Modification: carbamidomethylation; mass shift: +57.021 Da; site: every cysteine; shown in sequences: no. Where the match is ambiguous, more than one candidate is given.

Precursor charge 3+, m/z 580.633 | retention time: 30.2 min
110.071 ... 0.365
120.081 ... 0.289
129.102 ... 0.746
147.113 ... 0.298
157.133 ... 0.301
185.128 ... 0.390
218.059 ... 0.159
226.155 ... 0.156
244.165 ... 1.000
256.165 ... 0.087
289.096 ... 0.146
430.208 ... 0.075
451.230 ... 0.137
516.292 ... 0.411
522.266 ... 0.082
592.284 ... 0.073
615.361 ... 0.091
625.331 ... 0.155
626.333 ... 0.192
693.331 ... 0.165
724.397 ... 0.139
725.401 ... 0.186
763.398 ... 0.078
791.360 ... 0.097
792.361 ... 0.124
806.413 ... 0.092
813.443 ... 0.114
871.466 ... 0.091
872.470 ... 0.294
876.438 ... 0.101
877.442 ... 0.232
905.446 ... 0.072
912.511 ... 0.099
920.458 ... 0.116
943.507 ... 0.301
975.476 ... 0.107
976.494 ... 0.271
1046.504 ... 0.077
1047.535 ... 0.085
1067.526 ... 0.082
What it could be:
#1 [Acetyl]-TAVHAGNINFKWDPK 99%
Formula: C80H118N22O22
Matched intensity: 46%
Bond coverage: 9 of 14
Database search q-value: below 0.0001
Protein match: Catenin alpha-1 (CTNNA1, P35221)
Protein positions: 2-16
Neutral mass: 1738.877 Da
Stretches of unproven order: T1-A2, V3-H4, G6-N7, K11-D13
Fragment assignments:
110.071 Imm-H
120.081 Imm-F
129.102 y1-H2O
147.113 y1
226.155 y2-H2O
244.165 y2
430.208 int. KWD
451.230 b4
522.266 b5
693.331 b7
763.398 y13(2+)
806.413 b8
920.458 b9
1067.526 b10

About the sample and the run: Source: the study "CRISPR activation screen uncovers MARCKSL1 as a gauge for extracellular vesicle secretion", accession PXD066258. The sample was taken from Homo sapiens. The study asks how cells balance plasma membrane budding and late endosome fusion in extracellular vesicle release, following up a CRISPRa screen that identified MARCKSL1 as a regulator of CD63 surface display. These runs are gel bands from TurboID proximity biotinylation pull-downs used to find MARCKSL1 interaction partners in human cells. The peptides result from digestion with trypsin. Fragmented by HCD.